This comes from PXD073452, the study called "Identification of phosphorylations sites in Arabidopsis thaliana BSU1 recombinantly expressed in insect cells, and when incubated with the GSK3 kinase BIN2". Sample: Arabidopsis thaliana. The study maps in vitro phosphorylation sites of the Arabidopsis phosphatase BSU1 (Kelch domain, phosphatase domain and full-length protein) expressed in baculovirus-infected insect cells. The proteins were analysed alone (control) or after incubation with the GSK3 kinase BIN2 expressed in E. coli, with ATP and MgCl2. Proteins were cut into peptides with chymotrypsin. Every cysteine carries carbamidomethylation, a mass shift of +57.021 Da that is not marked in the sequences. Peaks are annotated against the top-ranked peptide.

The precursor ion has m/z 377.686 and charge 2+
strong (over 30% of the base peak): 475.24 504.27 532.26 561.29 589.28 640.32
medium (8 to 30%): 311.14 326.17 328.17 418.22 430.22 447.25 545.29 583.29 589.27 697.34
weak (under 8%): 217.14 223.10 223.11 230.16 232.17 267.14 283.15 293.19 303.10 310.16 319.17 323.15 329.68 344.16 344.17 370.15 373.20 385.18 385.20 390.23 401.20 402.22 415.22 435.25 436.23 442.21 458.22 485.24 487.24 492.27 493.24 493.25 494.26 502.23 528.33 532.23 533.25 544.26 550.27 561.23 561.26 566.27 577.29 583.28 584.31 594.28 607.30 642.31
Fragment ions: 223.11: y2+; 310.16: b4-H2O+; 311.14: b4-NH3+; 328.17: b4+; 418.22: GGRF internal; 447.25: a5+; 458.22: b5-NH3+; 475.24: b5+; 504.27: a6+; 532.26: b6+; 561.29: a7+; 566.27: y5-NH3+; 583.29: y5+; 589.28: b7+; 640.32: y6+; 697.34: y7+
Peptide: GGGRFGGF (confident)
PTMs: none
Formula: C34H47N11O9
Calculated monoisotopic mass: 753.3558 Da
Intensity explained: 71%
Cleavages seen: 7 of 7
Order not shown by the fragments: none